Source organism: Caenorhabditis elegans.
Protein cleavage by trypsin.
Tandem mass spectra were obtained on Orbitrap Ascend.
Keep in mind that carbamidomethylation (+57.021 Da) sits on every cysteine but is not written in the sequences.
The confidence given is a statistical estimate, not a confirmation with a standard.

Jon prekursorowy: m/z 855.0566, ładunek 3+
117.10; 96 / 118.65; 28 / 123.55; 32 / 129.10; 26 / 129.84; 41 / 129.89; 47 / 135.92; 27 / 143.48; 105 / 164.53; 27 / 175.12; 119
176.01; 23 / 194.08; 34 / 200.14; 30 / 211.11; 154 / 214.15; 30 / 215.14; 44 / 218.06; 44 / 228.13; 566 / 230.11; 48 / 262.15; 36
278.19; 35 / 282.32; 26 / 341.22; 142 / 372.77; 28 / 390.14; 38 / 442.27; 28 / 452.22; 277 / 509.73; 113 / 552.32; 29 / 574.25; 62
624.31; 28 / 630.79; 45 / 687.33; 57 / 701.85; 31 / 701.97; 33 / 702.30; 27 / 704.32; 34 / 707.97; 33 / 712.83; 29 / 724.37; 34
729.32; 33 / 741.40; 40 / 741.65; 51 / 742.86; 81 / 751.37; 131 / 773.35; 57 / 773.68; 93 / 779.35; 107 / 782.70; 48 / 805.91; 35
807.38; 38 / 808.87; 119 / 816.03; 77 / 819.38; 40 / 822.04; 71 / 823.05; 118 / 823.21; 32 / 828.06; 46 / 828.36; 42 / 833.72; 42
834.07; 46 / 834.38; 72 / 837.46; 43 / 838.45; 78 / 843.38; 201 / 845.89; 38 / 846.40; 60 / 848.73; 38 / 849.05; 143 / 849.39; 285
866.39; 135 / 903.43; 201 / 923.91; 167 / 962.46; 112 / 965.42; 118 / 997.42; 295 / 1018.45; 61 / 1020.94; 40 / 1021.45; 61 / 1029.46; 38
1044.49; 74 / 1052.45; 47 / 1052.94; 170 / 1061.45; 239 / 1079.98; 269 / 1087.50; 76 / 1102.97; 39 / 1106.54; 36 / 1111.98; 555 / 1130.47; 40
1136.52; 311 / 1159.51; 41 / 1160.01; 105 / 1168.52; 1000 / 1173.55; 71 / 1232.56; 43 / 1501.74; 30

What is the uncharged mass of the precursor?
Neutral mass = 3 × (m/z − 1.00728) = 2562.148 Da.

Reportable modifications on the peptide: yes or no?
Yes, the peptide carries oxidation on M6 and deamidation on N14.

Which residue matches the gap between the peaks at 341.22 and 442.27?
Measured gap 101.05 versus residue mass 101.05: a match to threonine (T).

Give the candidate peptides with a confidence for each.
  VQLTQM(+15.99)DDDQLLEN(+0.98)EQEARDR 0.98

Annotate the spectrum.
y(19)++ 1168.52; b(2) 228.13; y(18)++ 1111.98; y(19)-CH4SO++ 1136.52; y(16)++ 997.42; parent-NH3+++ 849.39; y(7)++ 452.22; y(18)-CH4SO++ 1079.98; y(17)++ 1061.45; y(7) 903.43; y(17)-NH3++ 1052.94; y(15)++ 923.91; b(2)-NH3 211.11; parent-H2O+++ 849.05; b(3) 341.22; y(14)++ 866.39; y(12)++ 751.37; y(1) 175.12; y(13)++ 808.87; y(16)-CH4SO++ 965.42; y(8)++ 509.73; y(19)+++ 779.35; y(19)-NH3++ 1160.01; y(12)-NH3++ 742.86; y(20)+++ 822.04; y(9)++ 574.25; y(8) 1018.45; y(11)++ 687.33; y(18)+++ 741.65; internal TQ 230.11; y(17)-H2O++ 1052.45; y(10)++ 630.79; internal LT 215.14; y(19)-H2O++ 1159.51; y(9)-NH3 1130.47; y(18)-H2O++ 1102.97; y(17)-CH4SO++ 1029.46; a(2) 200.14; b(5)-H2O 552.32; b(4) 442.27